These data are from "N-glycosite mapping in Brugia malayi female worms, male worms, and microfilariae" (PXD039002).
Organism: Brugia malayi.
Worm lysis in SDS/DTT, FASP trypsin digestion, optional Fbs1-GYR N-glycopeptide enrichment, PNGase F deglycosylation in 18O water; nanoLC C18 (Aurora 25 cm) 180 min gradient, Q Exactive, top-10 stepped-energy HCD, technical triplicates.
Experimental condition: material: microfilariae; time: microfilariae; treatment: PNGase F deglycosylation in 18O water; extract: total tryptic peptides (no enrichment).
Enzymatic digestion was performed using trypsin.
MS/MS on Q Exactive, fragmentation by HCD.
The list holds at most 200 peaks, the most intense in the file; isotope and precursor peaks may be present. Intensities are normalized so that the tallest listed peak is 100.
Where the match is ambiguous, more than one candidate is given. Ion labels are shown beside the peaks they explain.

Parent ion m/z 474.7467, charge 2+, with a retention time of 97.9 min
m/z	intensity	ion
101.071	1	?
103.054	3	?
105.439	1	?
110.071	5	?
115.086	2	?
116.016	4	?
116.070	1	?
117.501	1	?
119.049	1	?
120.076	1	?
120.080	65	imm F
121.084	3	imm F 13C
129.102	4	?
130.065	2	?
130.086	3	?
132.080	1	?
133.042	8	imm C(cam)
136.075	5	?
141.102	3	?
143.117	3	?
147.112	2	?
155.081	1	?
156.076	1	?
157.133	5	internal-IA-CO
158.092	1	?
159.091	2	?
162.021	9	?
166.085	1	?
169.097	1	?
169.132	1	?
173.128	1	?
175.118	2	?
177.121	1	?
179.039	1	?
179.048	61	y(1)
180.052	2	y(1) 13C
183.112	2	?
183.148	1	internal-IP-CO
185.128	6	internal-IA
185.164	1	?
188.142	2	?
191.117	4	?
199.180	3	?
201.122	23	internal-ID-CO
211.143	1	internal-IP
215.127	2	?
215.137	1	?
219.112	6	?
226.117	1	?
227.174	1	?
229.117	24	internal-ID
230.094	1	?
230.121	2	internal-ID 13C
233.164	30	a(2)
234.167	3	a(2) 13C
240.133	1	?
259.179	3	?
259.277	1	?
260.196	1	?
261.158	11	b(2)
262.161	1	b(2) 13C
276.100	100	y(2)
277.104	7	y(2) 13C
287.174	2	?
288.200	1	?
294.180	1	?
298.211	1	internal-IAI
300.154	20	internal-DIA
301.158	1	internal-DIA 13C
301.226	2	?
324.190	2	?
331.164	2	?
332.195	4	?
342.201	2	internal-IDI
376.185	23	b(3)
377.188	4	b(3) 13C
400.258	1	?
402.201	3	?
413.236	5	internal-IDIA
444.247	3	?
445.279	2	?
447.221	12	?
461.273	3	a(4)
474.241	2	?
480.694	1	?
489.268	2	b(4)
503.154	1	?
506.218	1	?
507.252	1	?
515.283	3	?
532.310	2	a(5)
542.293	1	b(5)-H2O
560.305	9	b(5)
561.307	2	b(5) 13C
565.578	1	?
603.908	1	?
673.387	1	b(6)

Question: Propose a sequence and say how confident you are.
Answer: FIDIAIPC(cam) 0.98

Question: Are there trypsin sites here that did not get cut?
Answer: The peptide contains none.